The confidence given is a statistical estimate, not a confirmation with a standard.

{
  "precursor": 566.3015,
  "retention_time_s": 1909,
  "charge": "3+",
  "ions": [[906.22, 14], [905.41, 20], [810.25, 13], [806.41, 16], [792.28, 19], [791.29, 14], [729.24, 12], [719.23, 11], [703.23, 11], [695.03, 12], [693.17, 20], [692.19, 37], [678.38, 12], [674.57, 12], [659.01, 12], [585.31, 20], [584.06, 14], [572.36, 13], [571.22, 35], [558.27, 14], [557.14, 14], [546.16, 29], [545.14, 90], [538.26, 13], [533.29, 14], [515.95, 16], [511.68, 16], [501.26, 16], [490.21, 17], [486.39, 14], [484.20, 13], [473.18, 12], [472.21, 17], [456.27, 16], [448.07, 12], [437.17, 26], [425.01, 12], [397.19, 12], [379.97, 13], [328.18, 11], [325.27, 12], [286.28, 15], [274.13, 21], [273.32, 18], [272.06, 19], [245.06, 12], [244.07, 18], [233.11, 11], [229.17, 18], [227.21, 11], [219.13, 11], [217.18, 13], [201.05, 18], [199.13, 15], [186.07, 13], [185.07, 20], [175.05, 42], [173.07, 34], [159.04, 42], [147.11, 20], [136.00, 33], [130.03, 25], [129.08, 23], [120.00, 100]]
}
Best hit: SLYESLVNVFPTTAR [99%]
Modifications: none; Formula: C77H121N19O24; Precursor error: -0.3 ppm; Protein's organism: Drosophila melanogaster; Observed mass: 1695.883 Da
Annotated peaks: [(120.00, "immonium F"), (136.00, "immonium Y"), (173.07, "a2"), (175.05, "y1"), (201.05, "b2"), (448.07, "y4"), (545.14, "y5"), (546.16, "y5 M+1"), (692.19, "y6"), (791.29, "y7"), (792.28, "b7"), (905.41, "y8"), (906.22, "y8 M+1")]

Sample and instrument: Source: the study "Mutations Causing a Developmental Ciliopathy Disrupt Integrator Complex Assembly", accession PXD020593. Species listed for the study: Drosophila melanogaster and Homo sapiens. Conditions of this sample: strain: S2. The peptides result from digestion with trypsin. Instrument for these spectra: Orbitrap Fusion. Low-resolution MS/MS; allow 0.5 m/z on fragment masses.